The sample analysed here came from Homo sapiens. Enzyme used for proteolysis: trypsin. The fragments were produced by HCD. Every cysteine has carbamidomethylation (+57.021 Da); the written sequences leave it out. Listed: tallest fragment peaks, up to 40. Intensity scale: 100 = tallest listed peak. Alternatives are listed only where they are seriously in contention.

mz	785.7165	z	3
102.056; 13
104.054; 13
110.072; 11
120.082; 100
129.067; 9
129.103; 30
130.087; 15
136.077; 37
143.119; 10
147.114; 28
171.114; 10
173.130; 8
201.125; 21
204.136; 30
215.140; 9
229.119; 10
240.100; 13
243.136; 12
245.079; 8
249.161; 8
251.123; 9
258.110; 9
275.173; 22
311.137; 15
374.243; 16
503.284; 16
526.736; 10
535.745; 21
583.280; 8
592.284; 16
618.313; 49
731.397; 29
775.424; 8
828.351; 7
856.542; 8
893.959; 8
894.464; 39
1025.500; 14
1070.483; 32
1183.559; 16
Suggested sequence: DGTTHQTSLELFMYLN[Deamidated]EVAGK
Certainty: 0.99
Modifications: deamidation on N16
Monoisotopic mass: 2354.1100 Da
Precursor error: +7.5 ppm
Explained intensity: 90%
Bond coverage: 12 of 20
Residues whose order the peaks leave open: D1-S8, L9-E10
Peak identities: 147.114 is y(1); 204.136 is y(2); 275.173 is y(3); 374.243 is y(4); 503.284 is y(5); 618.313 is y(6); 731.397 is y(7); 894.464 is y(8); 1025.500 is y(9); 828.351 is b(8); 1070.483 is b(10); 535.745 is b(10)(2+); 1183.559 is b(11); 592.284 is b(11)(2+); 129.103 is y(1)-H2O; 130.087 is y(1)-NH3; 526.736 is b(10)-H2O(2+); 583.280 is b(11)-H2O(2+); 129.067 is internal AG; 143.119 is internal VA-CO; 171.114 is internal VA; 173.130 is internal SL-CO; 201.125 is internal SL; 215.140 is internal LE-CO; 229.119 is internal LN[Deamidated]; 243.136 is internal LE; 245.079 is internal N[Deamidated]E; 102.056 is immonium E; 104.054 is immonium M; 110.072 is immonium H; 120.082 is immonium F; 136.077 is immonium Y